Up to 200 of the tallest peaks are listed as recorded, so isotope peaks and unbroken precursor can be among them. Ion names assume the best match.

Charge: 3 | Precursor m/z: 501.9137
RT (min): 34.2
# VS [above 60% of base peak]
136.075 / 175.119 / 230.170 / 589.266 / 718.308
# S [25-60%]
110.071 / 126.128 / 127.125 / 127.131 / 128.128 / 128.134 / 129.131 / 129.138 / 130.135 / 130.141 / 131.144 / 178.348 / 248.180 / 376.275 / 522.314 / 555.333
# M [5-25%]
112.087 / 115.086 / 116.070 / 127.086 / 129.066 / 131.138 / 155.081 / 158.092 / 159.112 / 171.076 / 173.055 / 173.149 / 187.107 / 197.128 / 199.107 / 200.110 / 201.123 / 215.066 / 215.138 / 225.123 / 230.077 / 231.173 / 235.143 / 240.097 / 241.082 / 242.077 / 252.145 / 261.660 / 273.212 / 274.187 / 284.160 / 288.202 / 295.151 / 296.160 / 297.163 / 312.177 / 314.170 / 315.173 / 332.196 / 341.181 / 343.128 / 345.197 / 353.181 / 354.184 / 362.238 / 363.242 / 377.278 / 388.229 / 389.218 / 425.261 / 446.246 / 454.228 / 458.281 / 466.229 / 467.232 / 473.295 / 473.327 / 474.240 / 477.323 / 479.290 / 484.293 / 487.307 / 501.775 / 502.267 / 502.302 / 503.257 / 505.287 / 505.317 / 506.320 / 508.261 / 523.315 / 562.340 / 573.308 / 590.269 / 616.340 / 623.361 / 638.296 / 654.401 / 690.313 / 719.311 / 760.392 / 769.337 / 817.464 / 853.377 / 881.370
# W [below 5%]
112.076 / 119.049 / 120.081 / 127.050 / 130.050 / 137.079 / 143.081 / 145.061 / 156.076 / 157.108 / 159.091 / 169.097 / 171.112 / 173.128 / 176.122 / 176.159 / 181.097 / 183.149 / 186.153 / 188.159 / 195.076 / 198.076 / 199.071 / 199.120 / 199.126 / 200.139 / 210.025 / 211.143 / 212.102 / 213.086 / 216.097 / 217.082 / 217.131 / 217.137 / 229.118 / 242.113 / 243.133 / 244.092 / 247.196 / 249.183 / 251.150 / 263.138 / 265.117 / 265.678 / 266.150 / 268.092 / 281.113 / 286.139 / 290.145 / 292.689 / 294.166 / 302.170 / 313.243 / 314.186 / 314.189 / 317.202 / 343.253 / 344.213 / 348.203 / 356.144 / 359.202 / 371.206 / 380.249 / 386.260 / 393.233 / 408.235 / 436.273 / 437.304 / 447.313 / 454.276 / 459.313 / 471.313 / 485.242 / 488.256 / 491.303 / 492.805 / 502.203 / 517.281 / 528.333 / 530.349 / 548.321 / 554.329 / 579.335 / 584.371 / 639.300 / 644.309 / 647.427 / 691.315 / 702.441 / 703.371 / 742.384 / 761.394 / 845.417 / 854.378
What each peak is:
- immonium H, 110.071
- immonium R-NH3, 112.087
- tag reporter, 126.128
- tag reporter, 127.125
- tag reporter, 127.131
- tag reporter, 128.128
- tag reporter, 128.134
- tag reporter, 129.131
- tag reporter, 129.138
- tag reporter, 130.135
- tag reporter, 130.141
- tag reporter, 131.138
- tag reporter, 131.144
- immonium Y, 136.075
- immonium Y iso1, 137.079
- y1-H2O, 157.108
- y1-NH3, 158.092
- y1, 175.119
- y1 iso1, 176.122
- cleaved tag, 230.170
- cleaved tag iso1, 231.173
- y4²⁺, 261.660
- y2-H2O, 294.166
- y2-NH3, 295.151
- y2, 312.177
- a1, 317.202
- b1, 345.197
- internal-PLH, 348.203
- y3-NH3, 408.235
- y3, 425.261
- a2, 446.246
- b2, 474.240
- y4-NH3, 505.287
- y4, 522.314
- y4 iso1, 523.315
- b3, 589.266
- b3 iso1, 590.269
- y5, 623.361
- a4, 690.313
- a4 iso1, 691.315
- b4, 718.308
- b4 iso1, 719.311
- a5, 853.377
- a5 iso1, 854.378
- b5, 881.370
Ranking:
1. [+229.1629]-DEDEYTPLHR	0.99
Calculated monoisotopic mass: 1502.7204 Da
Mass error: -0.8 ppm
Intensity explained: 50%
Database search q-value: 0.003
Precursor neutral mass: 1502.719 Da

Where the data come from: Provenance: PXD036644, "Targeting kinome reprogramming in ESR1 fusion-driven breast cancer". The study covers Homo sapiens and Mus musculus. The sample: material: patient-derived xenograft tumor; clinical group: ER-positive breast cancer; fraction: 04. The digest was prepared with trypsin. The peptide ions were fragmented by HCD; the mass spectrometer was LTQ Orbitrap.